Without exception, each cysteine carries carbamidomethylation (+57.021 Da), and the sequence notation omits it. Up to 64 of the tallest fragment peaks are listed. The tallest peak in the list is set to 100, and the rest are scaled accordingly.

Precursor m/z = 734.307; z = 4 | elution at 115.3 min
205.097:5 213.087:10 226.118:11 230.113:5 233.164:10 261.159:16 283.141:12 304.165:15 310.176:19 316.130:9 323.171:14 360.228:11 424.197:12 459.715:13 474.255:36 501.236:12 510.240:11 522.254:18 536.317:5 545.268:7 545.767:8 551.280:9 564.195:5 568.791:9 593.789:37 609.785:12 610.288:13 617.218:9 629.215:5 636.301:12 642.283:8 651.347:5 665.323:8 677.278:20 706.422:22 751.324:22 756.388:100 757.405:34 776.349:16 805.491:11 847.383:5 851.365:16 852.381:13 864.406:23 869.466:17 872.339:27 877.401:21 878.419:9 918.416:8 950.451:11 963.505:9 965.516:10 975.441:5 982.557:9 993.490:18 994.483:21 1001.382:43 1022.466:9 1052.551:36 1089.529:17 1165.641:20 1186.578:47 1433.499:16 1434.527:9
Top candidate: KPDDWDDEMDGEWEPPQIDNPDYK (fairly confident, 90%)
Modified residues: none | Molecular formula: C128H176N30O48S | From protein: Calreticulin (MEDL_18512, A0A8S3R7D4) | Position in protein: 249-272
Identified fragments: 310.176 -> y2, 323.171 -> b3-H2O, 424.197 -> y7-NH3^2+, 522.254 -> y4, 545.268 -> y9^2+, 545.767 -> y9^2+ iso1, 551.280 -> int(PPQID), 593.789 -> y10^2+, 629.215 -> int(PDDWD), 636.301 -> y5, 642.283 -> b5, 665.323 -> int(PPQIDN), 751.324 -> y6, 847.383 -> y7-NH3, 864.406 -> y7, 872.339 -> b7, 975.441 -> y8-NH3, 1001.382 -> b8, 1089.529 -> y9, 1186.578 -> y10, 1433.499 -> b12

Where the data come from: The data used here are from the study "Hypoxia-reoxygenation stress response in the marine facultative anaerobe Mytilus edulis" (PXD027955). The sample was taken from Mytilus edulis. Recorded for this sample: material: digestive gland mitochondria; extract: phosphoprotein enrichment; treatment: hypoxia-reoxygenation (10 min anoxia, 15 min reoxygenation). Protease used: trypsin. MS instrument: Q Exactive.